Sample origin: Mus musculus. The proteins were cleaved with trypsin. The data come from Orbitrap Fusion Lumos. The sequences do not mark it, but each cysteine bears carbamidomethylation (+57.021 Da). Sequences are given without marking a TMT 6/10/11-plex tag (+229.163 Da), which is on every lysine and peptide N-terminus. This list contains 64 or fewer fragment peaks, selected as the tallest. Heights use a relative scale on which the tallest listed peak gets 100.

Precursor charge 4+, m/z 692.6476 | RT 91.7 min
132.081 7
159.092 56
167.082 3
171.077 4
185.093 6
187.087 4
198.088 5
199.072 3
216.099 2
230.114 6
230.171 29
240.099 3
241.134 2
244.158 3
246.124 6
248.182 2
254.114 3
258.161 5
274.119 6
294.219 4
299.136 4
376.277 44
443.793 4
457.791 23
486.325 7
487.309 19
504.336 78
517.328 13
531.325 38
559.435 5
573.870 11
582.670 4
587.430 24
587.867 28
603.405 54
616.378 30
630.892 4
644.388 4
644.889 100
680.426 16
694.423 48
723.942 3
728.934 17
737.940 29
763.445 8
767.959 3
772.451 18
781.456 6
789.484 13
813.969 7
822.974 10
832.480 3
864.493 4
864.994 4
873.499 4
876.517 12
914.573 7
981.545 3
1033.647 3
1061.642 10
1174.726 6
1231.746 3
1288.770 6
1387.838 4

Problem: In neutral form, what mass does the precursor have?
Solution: With 1.00728 as the proton mass, (m/z − 1.00728) × 4 = 2766.561 Da.

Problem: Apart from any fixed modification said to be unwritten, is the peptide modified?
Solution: Modifications to report: none.

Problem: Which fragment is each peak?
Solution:
- 159.092: Imm-W
- 198.088: int. QS-H2O
- 216.099: int. QS
- 230.114: int. TQ
- 230.171: whole tag
- 244.158: y2-NH3^2
- 246.124: int. SW-CO
- 274.119: int. SW
- 294.219: b1^2
- 376.277: y1
- 457.791: b4^2
- 486.325: y2-H2O
- 487.309: y2-NH3
- 504.336: y2
- 531.325: b5^2
- 559.435: a1
- 587.430: b1
- 587.867: b6^2
- 603.405: y3
- 616.378: b7^2
- 644.889: b8^2
- 694.423: b9^2
- 728.934: b10-H2O^2
- 737.940: b10^2
- 772.451: y4-NH3
- 781.456: b11^2
- 789.484: y4
- 822.974: b12-H2O^2
- 873.499: b13-H2O^2
- 876.517: y5
- 914.573: b4
- 981.545: b15-NH3^2
- 1033.647: a5
- 1061.642: b5
- 1174.726: b6
- 1231.746: b7
- 1288.770: b8
- 1387.838: b9

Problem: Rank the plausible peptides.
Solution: {"KPTEFIGGVSSTTQSWVQK": "high, 99%"}

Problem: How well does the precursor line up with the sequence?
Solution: By calculation the m/z is 692.6454, which means an error of +3.2 ppm.

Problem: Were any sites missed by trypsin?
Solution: No, none.

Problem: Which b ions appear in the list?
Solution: b1, b4, b5, b6, b7, b8, b9, b10 and b11.

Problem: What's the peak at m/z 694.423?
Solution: mz=694.423; ion=b9^2; description=the first 9 residues (KPTEFIGGV), charge 2+